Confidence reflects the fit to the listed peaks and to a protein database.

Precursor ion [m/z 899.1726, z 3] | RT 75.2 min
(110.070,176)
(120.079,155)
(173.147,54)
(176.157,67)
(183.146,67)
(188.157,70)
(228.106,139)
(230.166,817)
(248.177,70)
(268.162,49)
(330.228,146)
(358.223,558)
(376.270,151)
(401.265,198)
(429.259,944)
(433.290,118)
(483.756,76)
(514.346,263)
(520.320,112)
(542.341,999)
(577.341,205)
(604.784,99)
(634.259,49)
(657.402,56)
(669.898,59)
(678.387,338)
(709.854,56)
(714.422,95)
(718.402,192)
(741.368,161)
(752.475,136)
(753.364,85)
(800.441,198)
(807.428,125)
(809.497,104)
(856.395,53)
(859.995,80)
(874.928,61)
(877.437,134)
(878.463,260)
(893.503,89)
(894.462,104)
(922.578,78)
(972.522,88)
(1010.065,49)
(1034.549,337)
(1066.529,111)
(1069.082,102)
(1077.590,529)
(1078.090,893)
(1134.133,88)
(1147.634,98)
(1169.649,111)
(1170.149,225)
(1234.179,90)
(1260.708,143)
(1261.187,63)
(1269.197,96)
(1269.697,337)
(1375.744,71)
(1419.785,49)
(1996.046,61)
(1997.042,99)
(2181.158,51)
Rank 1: (tmt)-QAIPIGLQNRDIIGVAETGSGK(tmt)
Confidence: 0.99
Monoisotopic mass: 2694.5434 Da; Precursor mass error: -17.6 ppm; Bonds covered: 18 of 21; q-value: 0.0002; Order taken from the database: P4-I5, Q8-R10
Ion assignments: 376.270 (y1); 433.290 (y2); 520.320 (y3); 577.341 (y4); 678.387 (y5); 807.428 (y6); 878.463 (y7); 1034.549 (y9); 1147.634 (y10); 1260.708 (y11); 1375.744 (y12); 972.522 (y17^2); 1077.590 (y19^2); 1134.133 (y20^2); 1169.649 (y21^2); 358.223 (b1); 429.259 (b2); 542.341 (b3); 752.475 (b5); 809.497 (b6); 922.578 (b7); 718.402 (b11^2); 859.995 (b14^2); 1069.082 (y19-NH3^2); 330.228 (a1); 401.265 (a2); 514.346 (a3); 893.503 (prec-NH3^3); 268.162 (internal PIG); 230.166 (whole tag); 1078.090 (y19^2 iso1); 1170.149 (y21^2 iso1)

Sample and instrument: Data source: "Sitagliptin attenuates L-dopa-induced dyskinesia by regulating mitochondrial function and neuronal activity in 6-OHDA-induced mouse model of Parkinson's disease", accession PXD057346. Source species: Mus musculus. The sample: run type: fraction series; material: striatum; mixed conditions: vehicle + L-dopa and sitagliptin + L-dopa; fraction: fraction 09. The proteins underwent trypsin digestion. Spectra were acquired by HCD fragmentation; the instrument was Orbitrap Exploris 240.